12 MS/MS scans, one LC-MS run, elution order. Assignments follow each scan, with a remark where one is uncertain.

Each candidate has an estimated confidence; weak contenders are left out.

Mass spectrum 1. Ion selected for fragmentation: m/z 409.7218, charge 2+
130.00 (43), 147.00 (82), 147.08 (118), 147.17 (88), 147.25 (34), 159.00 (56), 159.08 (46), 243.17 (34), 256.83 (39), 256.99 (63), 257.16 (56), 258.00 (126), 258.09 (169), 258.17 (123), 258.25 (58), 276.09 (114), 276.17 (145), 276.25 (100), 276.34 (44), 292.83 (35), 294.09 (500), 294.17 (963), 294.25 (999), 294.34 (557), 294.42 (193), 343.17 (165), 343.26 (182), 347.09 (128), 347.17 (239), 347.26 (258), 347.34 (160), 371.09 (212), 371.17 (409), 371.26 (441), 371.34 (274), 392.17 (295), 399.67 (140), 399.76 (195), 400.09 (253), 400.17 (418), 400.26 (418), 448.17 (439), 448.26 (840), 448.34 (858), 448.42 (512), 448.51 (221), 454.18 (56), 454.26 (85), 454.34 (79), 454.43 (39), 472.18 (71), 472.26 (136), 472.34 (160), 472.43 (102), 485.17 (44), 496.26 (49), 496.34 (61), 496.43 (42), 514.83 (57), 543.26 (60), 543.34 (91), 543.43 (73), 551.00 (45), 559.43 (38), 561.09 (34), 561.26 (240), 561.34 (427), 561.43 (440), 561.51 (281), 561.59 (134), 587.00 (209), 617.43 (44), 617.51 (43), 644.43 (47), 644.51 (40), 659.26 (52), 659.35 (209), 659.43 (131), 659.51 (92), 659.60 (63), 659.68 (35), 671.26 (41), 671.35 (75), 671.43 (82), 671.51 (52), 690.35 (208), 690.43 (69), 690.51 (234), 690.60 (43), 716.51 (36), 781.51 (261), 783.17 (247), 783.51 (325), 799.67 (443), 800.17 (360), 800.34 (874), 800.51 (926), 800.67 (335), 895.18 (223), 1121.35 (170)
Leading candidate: AGEITATR
Confidence: high
Fragment matches: 276.17 y2; 347.26 y3; 448.34 y4; 561.43 y5; 690.51 y6; 258.09 b3; 371.26 b4; 472.34 b5; 543.34 b6; 644.43 b7; 454.26 b5-H2O; 400.26 prec-H2O^2

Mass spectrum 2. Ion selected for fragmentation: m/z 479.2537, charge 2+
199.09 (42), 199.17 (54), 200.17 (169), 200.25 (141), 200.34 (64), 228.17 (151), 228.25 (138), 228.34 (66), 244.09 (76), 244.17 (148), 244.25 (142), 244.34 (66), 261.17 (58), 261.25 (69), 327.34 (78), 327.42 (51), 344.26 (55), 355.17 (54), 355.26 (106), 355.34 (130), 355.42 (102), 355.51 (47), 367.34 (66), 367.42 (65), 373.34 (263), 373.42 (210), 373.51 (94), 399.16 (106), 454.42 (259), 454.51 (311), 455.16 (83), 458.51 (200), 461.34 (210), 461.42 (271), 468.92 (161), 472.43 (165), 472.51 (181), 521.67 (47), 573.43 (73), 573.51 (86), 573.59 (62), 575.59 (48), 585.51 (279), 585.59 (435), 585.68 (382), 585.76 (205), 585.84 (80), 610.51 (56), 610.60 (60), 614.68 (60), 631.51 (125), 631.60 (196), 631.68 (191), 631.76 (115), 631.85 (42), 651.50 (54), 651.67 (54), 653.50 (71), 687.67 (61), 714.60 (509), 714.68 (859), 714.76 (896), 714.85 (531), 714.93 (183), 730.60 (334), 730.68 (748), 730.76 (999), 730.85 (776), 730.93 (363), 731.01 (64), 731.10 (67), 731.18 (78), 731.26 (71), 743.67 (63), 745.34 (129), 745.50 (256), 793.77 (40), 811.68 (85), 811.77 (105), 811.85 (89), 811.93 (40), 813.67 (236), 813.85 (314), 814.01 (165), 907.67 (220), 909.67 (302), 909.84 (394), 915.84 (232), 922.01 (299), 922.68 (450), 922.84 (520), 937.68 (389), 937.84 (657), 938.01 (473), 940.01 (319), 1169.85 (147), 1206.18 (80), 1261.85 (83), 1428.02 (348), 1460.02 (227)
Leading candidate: SGVEIPNNK
Confidence: high
Fragment matches: 261.25 y2; 472.51 y4; 585.59 y5; 714.76 y6; 813.85 y7; 244.25 b3; 373.34 b4; 811.77 b8; 355.34 b4-H2O; 793.77 b8-H2O; 458.51 a5

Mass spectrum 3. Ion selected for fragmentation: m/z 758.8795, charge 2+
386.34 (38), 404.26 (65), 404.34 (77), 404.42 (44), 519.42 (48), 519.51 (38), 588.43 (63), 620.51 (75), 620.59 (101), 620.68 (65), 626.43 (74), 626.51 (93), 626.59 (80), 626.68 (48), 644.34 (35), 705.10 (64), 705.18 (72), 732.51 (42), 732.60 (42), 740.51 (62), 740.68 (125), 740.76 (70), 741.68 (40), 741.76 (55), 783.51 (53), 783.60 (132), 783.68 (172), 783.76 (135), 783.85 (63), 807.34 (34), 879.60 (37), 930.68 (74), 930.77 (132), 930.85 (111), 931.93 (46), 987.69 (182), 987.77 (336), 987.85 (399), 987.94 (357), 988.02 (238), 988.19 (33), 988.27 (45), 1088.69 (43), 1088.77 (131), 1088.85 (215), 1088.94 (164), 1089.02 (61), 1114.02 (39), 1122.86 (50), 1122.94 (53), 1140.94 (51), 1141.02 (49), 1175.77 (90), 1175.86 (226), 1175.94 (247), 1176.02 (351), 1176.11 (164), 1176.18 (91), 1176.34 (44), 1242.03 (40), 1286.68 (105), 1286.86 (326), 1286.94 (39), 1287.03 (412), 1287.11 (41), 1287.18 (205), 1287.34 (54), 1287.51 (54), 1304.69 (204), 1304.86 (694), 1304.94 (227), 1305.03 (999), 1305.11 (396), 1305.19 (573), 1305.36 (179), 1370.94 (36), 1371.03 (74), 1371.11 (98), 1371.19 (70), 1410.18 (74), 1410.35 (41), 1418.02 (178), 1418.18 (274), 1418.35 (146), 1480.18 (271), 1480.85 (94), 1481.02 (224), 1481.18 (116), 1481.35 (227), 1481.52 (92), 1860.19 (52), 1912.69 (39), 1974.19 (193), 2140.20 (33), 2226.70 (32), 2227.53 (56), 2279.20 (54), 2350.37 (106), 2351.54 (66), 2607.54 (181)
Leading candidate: VIESTGFYTDKEK
Confidence: high
Fragment matches: 404.42 y3; 519.42 y4; 620.59 y5; 783.68 y6; 930.77 y7; 987.85 y8; 1088.85 y9; 1176.02 y10; 1305.03 y11; 1418.18 y12; 1242.03 b11; 1371.11 b12; 1286.94 y11-H2O; 879.60 b8-H2O

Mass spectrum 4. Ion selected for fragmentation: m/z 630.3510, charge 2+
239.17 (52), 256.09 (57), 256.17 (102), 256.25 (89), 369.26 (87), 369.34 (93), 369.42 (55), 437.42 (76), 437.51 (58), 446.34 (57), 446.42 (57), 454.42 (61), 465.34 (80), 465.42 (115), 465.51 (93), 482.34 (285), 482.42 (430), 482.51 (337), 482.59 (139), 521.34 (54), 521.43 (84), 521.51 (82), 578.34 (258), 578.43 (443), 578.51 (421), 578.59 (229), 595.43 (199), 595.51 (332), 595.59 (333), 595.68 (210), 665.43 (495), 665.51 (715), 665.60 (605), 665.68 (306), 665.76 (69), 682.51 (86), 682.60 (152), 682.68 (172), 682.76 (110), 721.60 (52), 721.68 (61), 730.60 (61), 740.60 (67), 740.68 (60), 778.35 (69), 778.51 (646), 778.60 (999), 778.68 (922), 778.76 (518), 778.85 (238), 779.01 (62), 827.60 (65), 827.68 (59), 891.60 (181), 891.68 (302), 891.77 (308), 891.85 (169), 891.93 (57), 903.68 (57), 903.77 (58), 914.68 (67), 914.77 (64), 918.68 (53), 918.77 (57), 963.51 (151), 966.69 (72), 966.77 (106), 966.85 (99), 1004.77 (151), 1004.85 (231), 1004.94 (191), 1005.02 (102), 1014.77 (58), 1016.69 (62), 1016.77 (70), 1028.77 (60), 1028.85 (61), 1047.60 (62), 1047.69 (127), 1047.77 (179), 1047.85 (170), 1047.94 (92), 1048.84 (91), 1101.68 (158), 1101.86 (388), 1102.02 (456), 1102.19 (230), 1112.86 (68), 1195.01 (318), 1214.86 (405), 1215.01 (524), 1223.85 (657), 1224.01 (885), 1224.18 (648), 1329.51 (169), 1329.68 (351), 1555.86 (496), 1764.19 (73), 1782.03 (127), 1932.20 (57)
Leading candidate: [Carbamidomethyl]-TPLIISGGTSTR
Confidence: very low
Fragment matches: 521.43 y5; 578.43 y6; 665.51 y7; 778.60 y8; 891.77 y9; 1004.85 y10; 1102.02 y11; 256.17 b2; 369.34 b3; 482.42 b4; 595.59 b5; 682.68 b6; 437.42 y9-H2O^2; 465.51 b4-NH3; 721.68 b7-H2O; 966.77 b10-H2O; 454.42 a4

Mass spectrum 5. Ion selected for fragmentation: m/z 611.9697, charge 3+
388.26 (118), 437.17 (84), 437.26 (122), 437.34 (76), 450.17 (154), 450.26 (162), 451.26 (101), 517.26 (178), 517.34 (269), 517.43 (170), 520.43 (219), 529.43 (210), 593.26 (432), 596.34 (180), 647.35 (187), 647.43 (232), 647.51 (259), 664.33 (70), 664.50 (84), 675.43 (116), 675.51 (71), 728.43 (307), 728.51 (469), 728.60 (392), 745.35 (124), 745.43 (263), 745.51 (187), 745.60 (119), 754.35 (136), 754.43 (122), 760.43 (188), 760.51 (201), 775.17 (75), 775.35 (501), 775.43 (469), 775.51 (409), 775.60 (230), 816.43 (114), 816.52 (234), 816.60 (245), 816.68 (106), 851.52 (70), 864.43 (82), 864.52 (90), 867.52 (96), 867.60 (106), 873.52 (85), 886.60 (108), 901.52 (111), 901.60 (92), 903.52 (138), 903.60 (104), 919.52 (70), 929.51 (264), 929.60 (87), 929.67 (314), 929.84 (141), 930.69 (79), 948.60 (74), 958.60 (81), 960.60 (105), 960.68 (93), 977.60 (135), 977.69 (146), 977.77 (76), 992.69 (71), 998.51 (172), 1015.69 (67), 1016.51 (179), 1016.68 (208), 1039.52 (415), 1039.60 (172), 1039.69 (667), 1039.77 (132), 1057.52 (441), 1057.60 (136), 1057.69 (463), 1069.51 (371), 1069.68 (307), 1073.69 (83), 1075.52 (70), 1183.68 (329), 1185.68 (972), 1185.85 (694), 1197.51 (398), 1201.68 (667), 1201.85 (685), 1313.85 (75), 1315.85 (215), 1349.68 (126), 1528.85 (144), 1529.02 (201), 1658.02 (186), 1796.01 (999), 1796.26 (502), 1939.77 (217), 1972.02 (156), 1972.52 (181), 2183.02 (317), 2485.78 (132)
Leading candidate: RIETM[Oxidation]QPGSAEVNVER with an M+2 precursor
Confidence: very high
Fragment matches: 517.34 y4; 745.43 y6; 816.60 y7; 903.52 y8; 960.60 y9; 1057.69 y10; 529.43 y10^2; 1185.68 y11; 593.26 y11^2; 647.51 b5; 775.35 b6; 388.26 b6^2; 437.17 b7^2; 929.67 b8; 1016.68 b9; 1315.85 b12; 1529.02 b14; 1658.02 b15; 728.43 y6-NH3; 1039.60 y10-H2O; 520.43 y10-H2O^2; 998.51 b9-H2O

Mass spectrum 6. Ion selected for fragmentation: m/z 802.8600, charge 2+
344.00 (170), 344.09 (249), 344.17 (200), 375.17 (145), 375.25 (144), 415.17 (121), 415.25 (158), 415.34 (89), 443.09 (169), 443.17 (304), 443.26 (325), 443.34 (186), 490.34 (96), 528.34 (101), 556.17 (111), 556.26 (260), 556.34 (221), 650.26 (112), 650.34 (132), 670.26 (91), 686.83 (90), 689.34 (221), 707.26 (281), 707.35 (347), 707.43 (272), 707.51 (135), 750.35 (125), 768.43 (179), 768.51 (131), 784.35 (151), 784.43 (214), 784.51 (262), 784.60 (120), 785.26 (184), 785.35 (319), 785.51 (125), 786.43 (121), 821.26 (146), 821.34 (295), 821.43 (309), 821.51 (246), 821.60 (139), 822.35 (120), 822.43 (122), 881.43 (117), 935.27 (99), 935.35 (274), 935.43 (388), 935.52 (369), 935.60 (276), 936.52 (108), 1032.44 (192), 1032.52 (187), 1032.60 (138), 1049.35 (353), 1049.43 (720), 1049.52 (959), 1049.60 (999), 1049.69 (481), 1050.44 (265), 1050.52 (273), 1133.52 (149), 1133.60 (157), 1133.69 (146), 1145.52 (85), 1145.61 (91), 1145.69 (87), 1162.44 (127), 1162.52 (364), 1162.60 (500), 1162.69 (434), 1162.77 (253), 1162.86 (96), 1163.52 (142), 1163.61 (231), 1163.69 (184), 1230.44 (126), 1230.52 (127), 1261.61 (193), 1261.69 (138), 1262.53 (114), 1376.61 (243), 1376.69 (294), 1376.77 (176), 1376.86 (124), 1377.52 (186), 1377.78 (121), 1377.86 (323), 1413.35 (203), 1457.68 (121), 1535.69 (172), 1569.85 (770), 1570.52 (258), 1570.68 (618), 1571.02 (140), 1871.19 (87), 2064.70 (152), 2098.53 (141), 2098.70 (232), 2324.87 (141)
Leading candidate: PMDVINNNGC[Carbamidomethyl]DSLR
Confidence: very high
Fragment matches: 375.17 y3; 490.34 y4; 650.34 y5; 707.35 y6; 821.43 y7; 935.43 y8; 1049.60 y9; 1162.60 y10; 1261.61 y11; 1376.69 y12; 344.09 b3; 443.26 b4; 556.26 b5; 670.26 b6; 784.51 b7; 1230.52 b11; 1032.44 y9-NH3; 1145.61 y10-NH3; 881.43 b8-NH3; 415.25 a4; 528.34 a5

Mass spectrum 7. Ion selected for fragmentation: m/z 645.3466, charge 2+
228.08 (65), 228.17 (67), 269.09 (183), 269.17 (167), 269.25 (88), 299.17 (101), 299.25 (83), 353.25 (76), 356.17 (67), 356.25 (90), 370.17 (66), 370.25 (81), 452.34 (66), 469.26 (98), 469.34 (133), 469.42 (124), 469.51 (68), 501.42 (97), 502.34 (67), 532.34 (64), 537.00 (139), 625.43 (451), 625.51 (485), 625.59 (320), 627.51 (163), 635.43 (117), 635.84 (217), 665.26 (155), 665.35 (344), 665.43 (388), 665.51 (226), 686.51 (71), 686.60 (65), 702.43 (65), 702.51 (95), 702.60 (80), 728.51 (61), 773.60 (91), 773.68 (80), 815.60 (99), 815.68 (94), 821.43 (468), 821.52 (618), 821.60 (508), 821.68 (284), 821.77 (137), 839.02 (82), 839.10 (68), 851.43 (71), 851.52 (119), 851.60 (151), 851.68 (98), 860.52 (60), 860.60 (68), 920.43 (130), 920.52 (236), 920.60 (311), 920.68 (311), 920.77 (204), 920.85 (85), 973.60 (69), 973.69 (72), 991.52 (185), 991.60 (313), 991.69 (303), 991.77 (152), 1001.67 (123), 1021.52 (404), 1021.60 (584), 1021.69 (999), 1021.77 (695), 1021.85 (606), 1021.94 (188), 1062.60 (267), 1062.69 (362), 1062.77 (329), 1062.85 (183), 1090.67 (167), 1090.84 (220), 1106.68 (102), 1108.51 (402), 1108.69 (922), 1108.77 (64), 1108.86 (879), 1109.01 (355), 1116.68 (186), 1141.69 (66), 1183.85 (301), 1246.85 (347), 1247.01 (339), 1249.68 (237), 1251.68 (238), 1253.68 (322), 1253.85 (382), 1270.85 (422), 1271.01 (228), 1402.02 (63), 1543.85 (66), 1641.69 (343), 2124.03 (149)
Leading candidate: INAAVRPEGLSY
Confidence: very high
Fragment matches: 269.09 y2; 665.43 y6; 821.52 y7; 920.60 y8; 991.60 y9; 1062.69 y10; 228.17 b2; 299.17 b3; 370.25 b4; 469.34 b5; 625.51 b6; 851.60 b8; 1021.69 b10; 1108.69 b11; 973.69 y9-H2O; 353.25 b4-NH3; 452.34 b5-NH3; 1090.84 b11-H2O

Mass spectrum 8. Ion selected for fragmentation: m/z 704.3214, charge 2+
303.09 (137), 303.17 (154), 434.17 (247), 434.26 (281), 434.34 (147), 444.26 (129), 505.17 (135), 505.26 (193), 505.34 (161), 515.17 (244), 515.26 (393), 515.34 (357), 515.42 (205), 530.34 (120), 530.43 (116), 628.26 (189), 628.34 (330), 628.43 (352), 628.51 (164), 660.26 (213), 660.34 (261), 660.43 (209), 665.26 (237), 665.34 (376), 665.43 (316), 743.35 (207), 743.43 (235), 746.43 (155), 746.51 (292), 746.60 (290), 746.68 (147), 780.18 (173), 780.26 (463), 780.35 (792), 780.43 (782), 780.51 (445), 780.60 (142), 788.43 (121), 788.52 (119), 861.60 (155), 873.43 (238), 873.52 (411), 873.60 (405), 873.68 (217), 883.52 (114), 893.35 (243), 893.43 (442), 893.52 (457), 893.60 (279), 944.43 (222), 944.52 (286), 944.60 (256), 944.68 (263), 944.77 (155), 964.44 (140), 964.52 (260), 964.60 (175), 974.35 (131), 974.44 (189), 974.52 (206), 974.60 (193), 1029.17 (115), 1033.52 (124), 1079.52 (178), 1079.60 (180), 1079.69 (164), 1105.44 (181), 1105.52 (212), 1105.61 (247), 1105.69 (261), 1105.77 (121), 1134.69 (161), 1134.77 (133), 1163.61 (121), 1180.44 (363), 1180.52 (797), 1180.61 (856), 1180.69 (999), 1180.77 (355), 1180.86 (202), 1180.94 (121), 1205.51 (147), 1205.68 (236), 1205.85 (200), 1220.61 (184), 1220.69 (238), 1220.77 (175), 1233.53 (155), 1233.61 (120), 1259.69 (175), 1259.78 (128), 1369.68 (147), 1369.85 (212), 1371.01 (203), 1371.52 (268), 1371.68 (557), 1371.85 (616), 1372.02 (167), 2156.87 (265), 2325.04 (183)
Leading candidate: [Carbamidomethyl]-AVTDALDC[Carbamidomethyl]AMQR
Confidence: low
Fragment matches: 303.17 y2; 434.26 y3; 505.26 y4; 665.34 y5; 780.35 y6; 893.52 y7; 964.52 y8; 1079.60 y9; 1180.69 y10; 444.26 b4; 515.26 b5; 628.43 b6; 743.43 b7; 974.52 b9; 1105.69 b10; 1233.53 b11; 1163.61 y10-NH3

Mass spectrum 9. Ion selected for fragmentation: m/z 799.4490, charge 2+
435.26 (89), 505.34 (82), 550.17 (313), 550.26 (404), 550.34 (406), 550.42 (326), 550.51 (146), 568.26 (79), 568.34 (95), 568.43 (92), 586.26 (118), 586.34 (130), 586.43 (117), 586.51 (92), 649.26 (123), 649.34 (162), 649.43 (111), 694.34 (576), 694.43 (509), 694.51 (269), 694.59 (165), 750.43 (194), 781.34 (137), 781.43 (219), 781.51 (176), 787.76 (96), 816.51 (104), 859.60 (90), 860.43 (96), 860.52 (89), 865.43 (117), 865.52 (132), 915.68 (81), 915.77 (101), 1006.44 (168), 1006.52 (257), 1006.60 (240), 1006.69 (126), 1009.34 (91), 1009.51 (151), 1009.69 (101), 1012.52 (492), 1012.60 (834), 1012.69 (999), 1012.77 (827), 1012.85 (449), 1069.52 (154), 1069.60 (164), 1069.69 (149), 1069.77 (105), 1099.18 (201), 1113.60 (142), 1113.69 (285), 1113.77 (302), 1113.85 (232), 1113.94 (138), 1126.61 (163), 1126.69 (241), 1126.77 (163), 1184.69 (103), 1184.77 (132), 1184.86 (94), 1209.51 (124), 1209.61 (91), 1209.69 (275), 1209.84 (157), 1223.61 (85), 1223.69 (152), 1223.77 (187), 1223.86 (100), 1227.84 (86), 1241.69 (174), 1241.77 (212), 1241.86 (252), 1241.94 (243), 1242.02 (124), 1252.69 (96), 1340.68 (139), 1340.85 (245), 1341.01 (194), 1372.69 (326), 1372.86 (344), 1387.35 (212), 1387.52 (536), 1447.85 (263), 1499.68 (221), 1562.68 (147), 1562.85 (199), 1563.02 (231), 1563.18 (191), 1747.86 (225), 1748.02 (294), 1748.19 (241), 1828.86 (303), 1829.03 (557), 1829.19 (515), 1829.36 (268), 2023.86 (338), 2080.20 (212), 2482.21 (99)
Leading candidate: ASVVGATPVSNDLIVR
Confidence: high
Fragment matches: 816.51 y7; 915.77 y8; 1012.69 y9; 1113.77 y10; 1184.77 y11; 1241.86 y12; 1340.85 y13; 586.34 b7; 1223.77 y12-H2O; 568.34 b7-H2O

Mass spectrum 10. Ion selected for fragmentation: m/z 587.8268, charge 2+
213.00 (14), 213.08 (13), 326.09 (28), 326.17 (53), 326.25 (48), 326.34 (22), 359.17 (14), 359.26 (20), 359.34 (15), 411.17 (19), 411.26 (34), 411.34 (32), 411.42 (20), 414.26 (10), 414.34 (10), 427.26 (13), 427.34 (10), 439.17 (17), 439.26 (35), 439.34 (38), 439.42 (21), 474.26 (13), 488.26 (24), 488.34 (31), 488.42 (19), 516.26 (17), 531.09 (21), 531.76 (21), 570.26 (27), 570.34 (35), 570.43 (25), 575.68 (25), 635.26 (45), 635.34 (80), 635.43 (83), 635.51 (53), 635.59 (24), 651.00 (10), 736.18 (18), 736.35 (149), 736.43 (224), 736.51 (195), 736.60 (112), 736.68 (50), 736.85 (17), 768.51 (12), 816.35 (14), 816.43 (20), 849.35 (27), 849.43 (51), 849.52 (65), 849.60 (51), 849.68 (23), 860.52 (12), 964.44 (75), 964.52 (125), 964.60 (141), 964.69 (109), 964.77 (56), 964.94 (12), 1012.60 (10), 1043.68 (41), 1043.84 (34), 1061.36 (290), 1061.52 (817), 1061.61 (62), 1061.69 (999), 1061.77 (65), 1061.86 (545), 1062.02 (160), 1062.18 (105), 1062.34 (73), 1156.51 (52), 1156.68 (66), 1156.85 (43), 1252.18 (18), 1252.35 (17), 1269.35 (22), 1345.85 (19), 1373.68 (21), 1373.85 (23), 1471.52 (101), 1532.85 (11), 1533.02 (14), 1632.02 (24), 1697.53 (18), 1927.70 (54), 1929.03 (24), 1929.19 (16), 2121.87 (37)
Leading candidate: IPDITFELAR
Confidence: very high
Fragment matches: 359.26 y3; 488.34 y4; 635.43 y5; 736.43 y6; 849.52 y7; 964.60 y8; 1061.69 y9; 326.17 b3; 439.34 b4; 1043.68 y9-H2O; 411.26 a4

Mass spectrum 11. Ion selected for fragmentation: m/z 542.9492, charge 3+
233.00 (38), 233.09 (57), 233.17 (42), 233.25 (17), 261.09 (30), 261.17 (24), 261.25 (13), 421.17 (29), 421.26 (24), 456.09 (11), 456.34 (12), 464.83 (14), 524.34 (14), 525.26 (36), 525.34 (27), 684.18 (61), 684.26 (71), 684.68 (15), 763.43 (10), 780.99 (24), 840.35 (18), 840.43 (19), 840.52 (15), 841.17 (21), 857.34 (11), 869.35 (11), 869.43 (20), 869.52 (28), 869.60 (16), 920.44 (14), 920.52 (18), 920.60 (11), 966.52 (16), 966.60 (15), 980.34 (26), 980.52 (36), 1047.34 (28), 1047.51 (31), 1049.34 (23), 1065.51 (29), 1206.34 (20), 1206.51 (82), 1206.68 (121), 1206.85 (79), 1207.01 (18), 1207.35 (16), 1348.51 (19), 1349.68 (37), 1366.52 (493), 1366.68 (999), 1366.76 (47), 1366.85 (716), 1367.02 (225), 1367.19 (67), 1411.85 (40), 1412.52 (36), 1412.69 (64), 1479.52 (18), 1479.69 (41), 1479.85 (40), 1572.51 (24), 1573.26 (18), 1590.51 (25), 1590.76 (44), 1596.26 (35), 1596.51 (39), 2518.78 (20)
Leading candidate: none found

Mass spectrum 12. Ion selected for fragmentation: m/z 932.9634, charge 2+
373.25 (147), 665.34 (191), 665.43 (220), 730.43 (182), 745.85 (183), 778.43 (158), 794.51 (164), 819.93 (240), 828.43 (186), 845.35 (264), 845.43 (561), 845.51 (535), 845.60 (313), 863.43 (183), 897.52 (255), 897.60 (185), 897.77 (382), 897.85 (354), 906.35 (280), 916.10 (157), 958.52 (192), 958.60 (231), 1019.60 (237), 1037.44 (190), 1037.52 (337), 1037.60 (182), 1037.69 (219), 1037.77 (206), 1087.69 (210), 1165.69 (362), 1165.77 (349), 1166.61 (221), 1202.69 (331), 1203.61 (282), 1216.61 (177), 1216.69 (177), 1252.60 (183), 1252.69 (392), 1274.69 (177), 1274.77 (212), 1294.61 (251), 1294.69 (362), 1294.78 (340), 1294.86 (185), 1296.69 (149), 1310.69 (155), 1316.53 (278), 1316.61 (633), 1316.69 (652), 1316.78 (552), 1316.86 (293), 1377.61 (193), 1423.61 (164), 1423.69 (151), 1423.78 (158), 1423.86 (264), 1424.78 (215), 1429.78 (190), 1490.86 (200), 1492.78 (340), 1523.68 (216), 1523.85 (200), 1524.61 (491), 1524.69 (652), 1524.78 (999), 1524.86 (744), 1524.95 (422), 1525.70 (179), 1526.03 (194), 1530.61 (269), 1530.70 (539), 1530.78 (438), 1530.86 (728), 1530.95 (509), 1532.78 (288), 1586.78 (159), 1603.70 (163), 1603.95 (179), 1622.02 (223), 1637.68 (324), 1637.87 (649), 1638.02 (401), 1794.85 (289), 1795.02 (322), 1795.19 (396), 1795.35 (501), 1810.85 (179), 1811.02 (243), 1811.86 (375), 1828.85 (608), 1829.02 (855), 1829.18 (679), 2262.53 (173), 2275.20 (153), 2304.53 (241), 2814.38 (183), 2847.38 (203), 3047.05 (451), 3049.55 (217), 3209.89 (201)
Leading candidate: NLITEEQNQ[Deamidated]EYELLK
Confidence: moderate
Not ruled out: NLITEEQN[Deamidated]QEYELLK (very low)
The site of the modification is ambiguous.
Fragment matches (first sequence): 373.25 y3; 665.43 y5; 794.51 y6; 1037.52 y8; 1165.69 y9; 1294.69 y10; 1423.86 y11; 1524.78 y12; 1637.87 y13; 828.43 b7; 1492.78 b12; 1019.60 y8-H2O; 1424.78 y11 13C

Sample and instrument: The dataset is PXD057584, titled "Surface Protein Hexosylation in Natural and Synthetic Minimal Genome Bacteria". The study covers Mycoplasmoides genitalium G37 and Mycoplasma mycoides subsp. capri str. GM12. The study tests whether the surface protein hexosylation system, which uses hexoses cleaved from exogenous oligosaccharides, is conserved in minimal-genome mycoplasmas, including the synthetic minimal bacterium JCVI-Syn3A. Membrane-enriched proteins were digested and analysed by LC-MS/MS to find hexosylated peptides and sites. Recorded for this sample: strain: JCVI-Syn3A; material: membrane-enriched cell fraction; genotype: synthetic minimal genome; medium: SP4 medium with 3 mg/mL maltose; time: stationary phase; extract: trypsin/Lys-C digest, C18 cleanup. Digestion: trypsin. These spectra were measured on LTQ Orbitrap Velos Pro. Expect fragment mass errors of up to 0.5 m/z.